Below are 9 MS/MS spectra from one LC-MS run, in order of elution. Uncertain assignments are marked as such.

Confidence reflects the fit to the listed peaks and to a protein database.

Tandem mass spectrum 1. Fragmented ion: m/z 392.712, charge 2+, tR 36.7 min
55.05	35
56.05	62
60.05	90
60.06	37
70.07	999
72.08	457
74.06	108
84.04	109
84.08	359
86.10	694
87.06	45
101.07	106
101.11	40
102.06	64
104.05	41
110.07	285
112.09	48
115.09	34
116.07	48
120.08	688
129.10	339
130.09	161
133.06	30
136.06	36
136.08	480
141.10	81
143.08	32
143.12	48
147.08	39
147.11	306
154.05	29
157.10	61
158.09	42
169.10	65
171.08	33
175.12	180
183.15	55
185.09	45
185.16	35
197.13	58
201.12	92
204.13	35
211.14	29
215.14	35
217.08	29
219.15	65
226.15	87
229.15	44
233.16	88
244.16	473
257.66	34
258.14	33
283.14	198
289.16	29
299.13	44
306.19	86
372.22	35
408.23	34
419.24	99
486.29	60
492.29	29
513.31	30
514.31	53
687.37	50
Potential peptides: {"PSNPLEK": 0.40, "something else": 0.60}
Observed mass: 783.409 Da
Interpreted peaks: immonium P at 70.07, immonium L/I at 86.10, immonium K-NH3 at 84.08, y_1-H2O at 129.10, y_1 at 147.11, y_1-NH3 at 130.09, immonium E-H2O at 84.04, immonium S at 60.05, immonium E at 102.06, a_2 at 157.10, y_4 at 486.29, y_6 at 687.37, immonium N at 87.06, b_2 at 185.09, b_3 at 299.13, immonium K at 101.11, y_2-H2O at 258.14

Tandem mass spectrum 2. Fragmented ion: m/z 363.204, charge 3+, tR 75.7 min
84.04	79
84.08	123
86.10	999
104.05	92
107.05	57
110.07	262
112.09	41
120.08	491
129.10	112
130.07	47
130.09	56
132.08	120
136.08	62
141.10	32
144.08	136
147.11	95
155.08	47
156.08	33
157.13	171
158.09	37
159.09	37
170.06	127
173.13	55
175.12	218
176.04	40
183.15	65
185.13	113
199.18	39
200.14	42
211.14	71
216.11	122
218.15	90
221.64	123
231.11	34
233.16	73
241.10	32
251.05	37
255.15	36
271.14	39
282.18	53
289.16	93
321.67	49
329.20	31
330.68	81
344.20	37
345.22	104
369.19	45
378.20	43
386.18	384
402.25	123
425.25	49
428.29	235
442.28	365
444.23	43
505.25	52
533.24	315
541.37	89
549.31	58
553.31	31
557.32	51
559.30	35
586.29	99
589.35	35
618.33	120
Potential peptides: {"[+57.0215]-RGDFIPGLR": 0.55, "RGD[+57.0215]FIPGLR": 0.10, "something else": 0.35}
The fragments leave the site open.
Observed mass: 1086.590 Da
Interpreted peaks for the first candidate: immonium L/I at 86.10, immonium F at 120.08, b_3 at 386.18, y_4 at 442.28, b_4 at 533.24, y_1 at 175.12, y_4(2+) at 221.64, y_3 at 345.22, internal IP at 211.14, internal IP-CO at 183.15, a_4 at 505.25, y_4-NH3 at 425.25, internal PG at 155.08, immonium R-NH3 at 112.09, y_1-NH3 at 158.09

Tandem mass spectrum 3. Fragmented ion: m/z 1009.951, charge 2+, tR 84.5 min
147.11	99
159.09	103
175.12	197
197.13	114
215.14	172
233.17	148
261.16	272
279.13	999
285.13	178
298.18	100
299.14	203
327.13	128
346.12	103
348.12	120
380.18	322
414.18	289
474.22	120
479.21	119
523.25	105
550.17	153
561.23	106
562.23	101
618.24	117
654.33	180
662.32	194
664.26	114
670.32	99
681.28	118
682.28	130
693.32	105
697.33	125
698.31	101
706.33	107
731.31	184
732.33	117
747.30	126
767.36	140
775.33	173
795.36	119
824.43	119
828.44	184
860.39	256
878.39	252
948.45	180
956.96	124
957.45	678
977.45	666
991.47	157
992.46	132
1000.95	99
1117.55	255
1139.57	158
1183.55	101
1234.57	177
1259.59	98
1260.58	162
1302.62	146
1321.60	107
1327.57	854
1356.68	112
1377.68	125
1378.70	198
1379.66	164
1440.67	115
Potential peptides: {"FHEFHSPALEDADFDNK": 0.75, "something else": 0.25}
Observed mass: 2017.887 Da
Interpreted peaks: b_3 at 414.18, y_2 at 261.16, b_2 at 285.13, y_11 at 1234.57, y_12 at 1321.60, y_4 at 523.25, b_5 at 698.31, a_5 at 670.32, y_1 at 147.11, precursor-H2O(2+) at 1000.95

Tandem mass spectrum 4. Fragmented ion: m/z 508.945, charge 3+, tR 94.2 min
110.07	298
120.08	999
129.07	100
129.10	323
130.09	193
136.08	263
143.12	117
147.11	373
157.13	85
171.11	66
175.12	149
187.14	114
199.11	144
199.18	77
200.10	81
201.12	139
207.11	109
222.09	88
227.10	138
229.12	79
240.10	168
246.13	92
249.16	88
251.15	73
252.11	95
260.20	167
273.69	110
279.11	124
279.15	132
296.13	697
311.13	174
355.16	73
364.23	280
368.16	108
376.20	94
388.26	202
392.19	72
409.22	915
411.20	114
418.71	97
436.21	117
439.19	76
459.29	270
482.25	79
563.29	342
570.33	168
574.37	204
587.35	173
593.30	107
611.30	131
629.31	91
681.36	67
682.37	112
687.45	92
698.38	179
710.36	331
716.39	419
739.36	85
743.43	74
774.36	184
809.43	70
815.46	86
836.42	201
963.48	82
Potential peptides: {"TH[+57.0215]LPGFVEQAGALK": 0.40, "[+57.0215]-THLPGFVEQAGALK": 0.35, "something else": 0.25}
The fragments leave the site open.
Observed mass: 1523.813 Da
Interpreted peaks for the first candidate: immonium F at 120.08, b_3 at 409.22, b_2 at 296.13, y_7 at 716.39, y_1 at 147.11, b_5 at 563.29, b_6 at 710.36, y_1-H2O at 129.10, immonium H at 110.07, y_5 at 459.29, y_4 at 388.26, y_1-NH3 at 130.09, y_7-H2O at 698.38, y_6 at 587.35, y_6-NH3 at 570.33, y_2 at 260.20, internal VE-CO at 201.12, a_6 at 682.37, internal AG at 129.07, y_8 at 815.46, internal QA at 200.10, internal VE at 229.12, b_7 at 809.43

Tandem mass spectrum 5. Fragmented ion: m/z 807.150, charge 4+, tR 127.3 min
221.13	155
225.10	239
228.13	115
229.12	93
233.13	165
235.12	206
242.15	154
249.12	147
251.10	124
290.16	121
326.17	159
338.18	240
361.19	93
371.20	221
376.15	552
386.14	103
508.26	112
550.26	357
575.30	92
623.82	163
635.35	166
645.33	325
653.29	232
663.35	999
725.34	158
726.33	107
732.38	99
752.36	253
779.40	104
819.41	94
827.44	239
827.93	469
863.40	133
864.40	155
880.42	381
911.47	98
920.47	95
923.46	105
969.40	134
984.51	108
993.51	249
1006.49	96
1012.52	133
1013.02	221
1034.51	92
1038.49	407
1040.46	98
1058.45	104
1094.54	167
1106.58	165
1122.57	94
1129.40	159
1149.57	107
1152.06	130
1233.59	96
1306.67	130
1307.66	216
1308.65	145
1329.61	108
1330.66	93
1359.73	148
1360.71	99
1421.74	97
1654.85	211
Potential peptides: {"HSLPDLPYDYGALEPHINAQIMQ[+0.9840]LHHSK": 0.50, "HSLPDLPYDYGALEPHINAQ[+0.9840]IMQLHHSK": 0.40}
The fragments leave the site open.
Observed mass: 3224.571 Da
Interpreted peaks for the first candidate: b_6 at 663.35, internal PYD at 376.15, y_14(2+) at 827.93, b_9 at 1038.49, b_5 at 550.26, b_6-H2O at 645.33, b_3 at 338.18, b_2 at 225.10, y_18(2+) at 1013.02, y_3 at 371.20, y_11 at 1307.66, y_14 at 1654.85, internal PH at 235.12, y_19(2+) at 1094.54, a_6 at 635.35, internal LPD at 326.17, y_7-NH3 at 864.40, internal QI at 242.15, y_20(2+) at 1152.06, internal IN at 228.13, y_4 at 508.26, b_12 at 1329.61, y_17(2+) at 984.51, b_8 at 923.46, y_13(2+) at 779.40, y_6-H2O at 732.38, y_21(2+) at 1233.59, y_14-NH3(2+) at 819.41, y_9 at 1122.57, internal DL at 229.12

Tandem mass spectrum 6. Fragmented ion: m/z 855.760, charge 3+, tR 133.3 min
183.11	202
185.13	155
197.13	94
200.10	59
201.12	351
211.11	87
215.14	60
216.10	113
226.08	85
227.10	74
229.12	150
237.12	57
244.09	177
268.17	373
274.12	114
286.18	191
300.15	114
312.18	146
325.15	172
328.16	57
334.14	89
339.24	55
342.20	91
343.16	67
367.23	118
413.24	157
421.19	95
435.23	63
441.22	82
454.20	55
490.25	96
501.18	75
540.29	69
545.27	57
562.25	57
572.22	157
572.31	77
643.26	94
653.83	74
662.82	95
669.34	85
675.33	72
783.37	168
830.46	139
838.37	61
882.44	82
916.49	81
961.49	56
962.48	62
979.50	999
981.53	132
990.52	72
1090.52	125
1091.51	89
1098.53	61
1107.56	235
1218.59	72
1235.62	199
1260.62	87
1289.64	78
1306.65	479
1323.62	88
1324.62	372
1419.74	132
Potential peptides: {"EVNEN[+0.9840]FAIDLIAQQPVNEVEHR": 0.50, "EVNENFAIDLIAQQPVNEVEHR at M+1": 0.30, "something else": 0.20}
Either deamidation, or the instrument picked a heavier isotope.
Observed mass: 2564.258 Da
Interpreted peaks for the first candidate: y_8 at 979.50, y_11 at 1306.65, a_2 at 201.12, y_9 at 1107.56, y_10 at 1235.62, internal NE at 244.09, b_3-H2O at 325.15, y_6 at 783.37, internal AIDL at 413.24, internal AI at 185.13, b_2 at 229.12, y_2 at 312.18, y_12 at 1419.74, y_9-NH3 at 1090.52, internal AID at 300.15, internal NE-CO at 216.10, y_8(2+) at 490.25, internal PV at 197.13, internal IDL at 342.20, internal N[+0.9840]FA at 334.14, b_2-H2O at 211.11, y_5 at 669.34, internal NE-H2O at 226.08, y_3 at 441.22, y_7 at 882.44, y_16(2+) at 916.49, y_11-NH3 at 1289.64, y_11(2+) at 653.83, y_4 at 540.29, b_3 at 343.16, internal AQ at 200.10, internal AQQ at 328.16, y_9-H2O(2+) at 545.27, y_8-H2O at 961.49, b_4-H2O at 454.20

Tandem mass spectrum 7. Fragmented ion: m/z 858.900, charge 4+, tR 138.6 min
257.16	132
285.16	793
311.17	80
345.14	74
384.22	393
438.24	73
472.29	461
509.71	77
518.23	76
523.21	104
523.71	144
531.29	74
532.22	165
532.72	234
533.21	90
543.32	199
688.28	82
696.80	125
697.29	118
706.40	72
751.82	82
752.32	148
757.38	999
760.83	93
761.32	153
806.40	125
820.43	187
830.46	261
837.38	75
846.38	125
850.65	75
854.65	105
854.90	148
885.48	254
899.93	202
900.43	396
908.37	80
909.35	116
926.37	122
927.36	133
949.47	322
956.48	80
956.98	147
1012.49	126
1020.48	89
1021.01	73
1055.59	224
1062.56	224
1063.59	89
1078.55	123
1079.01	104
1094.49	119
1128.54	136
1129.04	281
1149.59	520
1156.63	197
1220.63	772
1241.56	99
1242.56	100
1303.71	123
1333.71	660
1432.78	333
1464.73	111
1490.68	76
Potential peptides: {"EGSSHNWQHITDQ[+0.9840]IGMFC[+57.0215]FTGLKPEQVER": 0.40, "EGSSHN[+0.9840]WQHITDQIGMFC[+57.0215]FTGLKPEQVER": 0.20, "EGSSHNWQ[+0.9840]HITDQIGMFC[+57.0215]FTGLKPEQVER": 0.15, "EGSSHNWQHITDQIGMFC[+57.0215]FTGLKPEQVER at M+1": 0.10, "something else": 0.15}
Observed mass: 3431.571 Da
Interpreted peaks for the first candidate: y_6 at 757.38, y_15(2+) isotope at 900.43, y_19(2+) at 1129.04, y_7 at 885.48, y_9 at 1055.59, y_15(2+) at 899.93, y_10 at 1156.63, b_9(2+) at 532.22, b_13(2+) at 761.32, precursor-NH3(4+) isotope at 854.90, b_13-H2O(2+) at 752.32, y_16(2+) isotope at 956.98, b_9-NH3(2+) at 523.71, y_17-NH3(2+) at 1012.49, b_12(2+) at 696.80, b_15(2+) at 846.38, y_11 at 1303.71, b_8 at 926.37, b_8-NH3 at 909.35, precursor-NH3(4+) at 854.65, b_9-H2O(2+) at 523.21, b_12-NH3(2+) at 688.28, b_8-H2O at 908.37, y_16(2+) at 956.48, y_4 at 531.29

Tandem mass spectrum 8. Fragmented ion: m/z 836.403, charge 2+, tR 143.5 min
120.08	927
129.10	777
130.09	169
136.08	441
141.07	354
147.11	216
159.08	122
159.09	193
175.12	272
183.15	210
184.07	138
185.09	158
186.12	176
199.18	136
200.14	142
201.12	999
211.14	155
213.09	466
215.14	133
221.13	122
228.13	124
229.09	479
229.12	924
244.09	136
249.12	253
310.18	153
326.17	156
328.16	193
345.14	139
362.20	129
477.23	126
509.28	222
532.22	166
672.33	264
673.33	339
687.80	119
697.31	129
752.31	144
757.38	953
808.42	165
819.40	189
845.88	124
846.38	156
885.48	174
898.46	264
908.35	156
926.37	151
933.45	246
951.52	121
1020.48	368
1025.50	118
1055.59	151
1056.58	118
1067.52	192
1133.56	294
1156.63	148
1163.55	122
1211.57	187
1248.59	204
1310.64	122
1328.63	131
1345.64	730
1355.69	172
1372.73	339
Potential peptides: {"TGEGFLC[+57.0215]VFAIN[+0.9840]NTK": 0.95}
Observed mass: 1670.791 Da
Interpreted peaks: y_13(2+) at 757.38, immonium F at 120.08, y_1-H2O at 129.10, b_2-H2O at 141.07, y_1 at 147.11, y_9 at 1067.52, y_1-NH3 at 130.09, y_7 at 808.42, b_8-H2O at 846.38, b_4 at 345.14, internal GEG at 244.09, y_3 at 362.20, y_4 at 477.23, y_11-NH3 at 1310.64, b_2 at 159.08

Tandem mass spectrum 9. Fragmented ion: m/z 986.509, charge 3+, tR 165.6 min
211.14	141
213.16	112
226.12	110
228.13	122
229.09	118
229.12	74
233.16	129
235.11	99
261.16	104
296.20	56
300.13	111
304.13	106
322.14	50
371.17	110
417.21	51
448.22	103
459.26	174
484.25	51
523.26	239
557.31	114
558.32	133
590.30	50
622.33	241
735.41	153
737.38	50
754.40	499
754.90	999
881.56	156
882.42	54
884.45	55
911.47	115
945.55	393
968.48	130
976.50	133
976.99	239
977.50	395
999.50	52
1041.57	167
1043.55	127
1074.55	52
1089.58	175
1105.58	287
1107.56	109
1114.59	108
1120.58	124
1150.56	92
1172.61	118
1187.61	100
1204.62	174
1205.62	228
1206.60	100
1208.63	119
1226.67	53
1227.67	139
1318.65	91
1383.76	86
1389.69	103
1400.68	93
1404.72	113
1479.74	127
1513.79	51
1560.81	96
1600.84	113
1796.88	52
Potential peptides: {"YASILMGISNGVGTLSGMVC[+57.0215]PIIVGAM[+15.9949]TK at M+1": 0.80, "YASILMGISDGVGTLSGMVC[+57.0215]PIIVGAM[+15.9949]TK": 0.10}
Observed mass: 2956.505 Da (M+1 peak)
Interpreted peaks for the first candidate: y_9 at 945.55, y_10 at 1105.58, y_6 at 622.33, y_5 at 523.26, y_11 isotope at 1205.62, y_11 at 1204.62, y_10-CH4SO at 1041.57, y_7 at 735.41, y_6-CH4SO at 558.32, y_14 at 1479.74, internal VGA at 228.13, b_11 at 1107.56, b_3-H2O at 304.13, y_4-H2O at 448.22, b_12 at 1206.60, y_11-NH3 at 1187.61, b_2 at 235.11, y_12-NH3 at 1318.65, b_4-H2O at 417.21, b_3 at 322.14

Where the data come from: The sample analysed here came from Mus musculus. Recorded for this sample: genotype: wild type. Digestion of the proteins employed trypsin. Instrument used: Q Exactive Plus. Fragmentation used: HCD.